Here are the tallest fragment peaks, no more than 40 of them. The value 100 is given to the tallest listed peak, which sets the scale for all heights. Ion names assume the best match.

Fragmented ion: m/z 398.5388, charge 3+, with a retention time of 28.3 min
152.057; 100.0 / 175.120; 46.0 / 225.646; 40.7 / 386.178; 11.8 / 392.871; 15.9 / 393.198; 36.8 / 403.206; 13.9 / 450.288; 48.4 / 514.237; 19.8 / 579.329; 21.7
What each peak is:
| m/z | ion |
|---|---|
| 175.120 | y1 +R |
| 450.288 | y3 +FK |
| 225.646 | y3(2+) |
| 579.329 | y4 +E |
| 386.178 | b3 +DRN |
| 514.237 | b4 +Q |
| 392.871 | precursor-NH3(3+) |
Rank 1: DRNQTEFKR
Estimated probability: 99%
Competing matches: none in contention
Modified residues: none
Monoisotopic mass: 1192.5949 Da
Explained intensity: 58%
Organism: Ruegeria pomeroyi
Measured neutral mass: 1192.595 Da

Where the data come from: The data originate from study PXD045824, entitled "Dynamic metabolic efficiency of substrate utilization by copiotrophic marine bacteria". Organisms in this study: Alteromonas macleodii and Ruegeria pomeroyi DSS-3. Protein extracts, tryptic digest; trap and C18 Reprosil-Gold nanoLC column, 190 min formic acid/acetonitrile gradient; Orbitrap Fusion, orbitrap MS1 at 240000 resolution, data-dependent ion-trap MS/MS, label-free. Recorded for this sample: strain: DSS-3; material: cells; medium: glucose + acetate. The proteins were cleaved with trypsin. The instrument used was Orbitrap Fusion.